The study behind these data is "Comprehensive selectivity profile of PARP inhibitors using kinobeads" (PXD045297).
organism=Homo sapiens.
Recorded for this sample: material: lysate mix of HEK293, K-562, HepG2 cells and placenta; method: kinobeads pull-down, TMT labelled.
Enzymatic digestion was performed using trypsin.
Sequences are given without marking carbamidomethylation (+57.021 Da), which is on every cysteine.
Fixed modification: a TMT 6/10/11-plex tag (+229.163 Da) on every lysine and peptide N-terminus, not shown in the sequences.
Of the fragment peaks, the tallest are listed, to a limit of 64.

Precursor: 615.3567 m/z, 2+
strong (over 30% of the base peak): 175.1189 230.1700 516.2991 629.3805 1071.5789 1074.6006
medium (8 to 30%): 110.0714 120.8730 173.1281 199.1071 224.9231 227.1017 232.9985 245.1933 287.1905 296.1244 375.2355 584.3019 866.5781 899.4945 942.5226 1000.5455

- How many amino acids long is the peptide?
  Its length is 9 residues.

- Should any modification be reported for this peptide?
  No, none.

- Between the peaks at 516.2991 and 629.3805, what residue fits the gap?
  The peaks are 113.0814 apart, matching leucine or isoleucine (L/I) with residue mass 113.0841.

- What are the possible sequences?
  TGQLPESLR, 99%

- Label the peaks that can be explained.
  175.1189 y1, 199.1071 internal-PE-CO, 227.1017 internal-PE, 230.1700 intact tag, 375.2355 y3, 516.2991 b3, 584.3019 y5-NH3, 629.3805 b4, 899.4945 y8

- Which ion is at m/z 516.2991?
  The signal at m/z 516.2991 corresponds to b3, namely the first 3 residues (TGQ), charge 1+.

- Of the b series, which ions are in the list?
  b3 and b4.